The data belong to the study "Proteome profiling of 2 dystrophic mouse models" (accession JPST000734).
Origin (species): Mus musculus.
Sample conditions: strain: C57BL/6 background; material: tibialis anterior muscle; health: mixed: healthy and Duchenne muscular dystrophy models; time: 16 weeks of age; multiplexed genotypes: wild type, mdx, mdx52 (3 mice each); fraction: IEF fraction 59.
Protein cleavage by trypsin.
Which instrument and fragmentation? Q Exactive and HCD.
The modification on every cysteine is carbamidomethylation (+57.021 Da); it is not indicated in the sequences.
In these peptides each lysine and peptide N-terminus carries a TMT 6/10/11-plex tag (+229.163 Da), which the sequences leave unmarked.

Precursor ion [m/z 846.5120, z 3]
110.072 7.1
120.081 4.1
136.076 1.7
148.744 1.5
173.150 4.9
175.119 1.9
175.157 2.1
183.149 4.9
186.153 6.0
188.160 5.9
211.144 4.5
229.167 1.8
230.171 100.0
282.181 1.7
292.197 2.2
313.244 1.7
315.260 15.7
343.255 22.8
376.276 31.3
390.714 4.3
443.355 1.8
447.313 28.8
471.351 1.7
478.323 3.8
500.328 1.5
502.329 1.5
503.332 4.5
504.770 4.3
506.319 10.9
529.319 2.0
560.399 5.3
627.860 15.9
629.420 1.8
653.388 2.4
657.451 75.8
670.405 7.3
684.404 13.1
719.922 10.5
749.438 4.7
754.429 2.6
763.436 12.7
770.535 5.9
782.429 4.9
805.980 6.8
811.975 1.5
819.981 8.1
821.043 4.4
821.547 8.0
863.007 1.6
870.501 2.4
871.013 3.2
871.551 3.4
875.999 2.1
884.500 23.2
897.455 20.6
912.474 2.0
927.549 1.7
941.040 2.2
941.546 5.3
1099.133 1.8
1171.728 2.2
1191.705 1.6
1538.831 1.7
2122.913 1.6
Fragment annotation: imm. F at 120.081, imm. Y at 136.076, int IP-CO at 183.149, int IP at 211.144, cleaved tag at 230.171, int PLA at 282.181, a1 at 315.260, b1 at 343.255, y1 at 376.276, int KI-CO at 443.355, y2 at 447.313, int KI at 471.351, a2 at 478.323, b2 at 506.319, y3 at 560.399, b6++ at 627.860, int KIAS at 629.420, b3 at 653.388, y4 at 657.451, b7++ at 684.404, b8++ at 719.922, b9-H2O++ at 754.429, b9++ at 763.436, y5 at 770.535, b4 at 782.429, b10++ at 819.981, y11++ at 821.043, y11++ M+1 at 821.547, b11++ at 884.500, b5 at 897.455, b12++ at 941.040
ID: IYFEDKIASLEIPLAK
Conf.: 0.99
Precursor mass error: +0.7 ppm; Intensity explained: 81%; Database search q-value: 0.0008; Source protein: Titin (Ttn, A2ASS6); Taxon: Mus musculus; Order taken from the database: none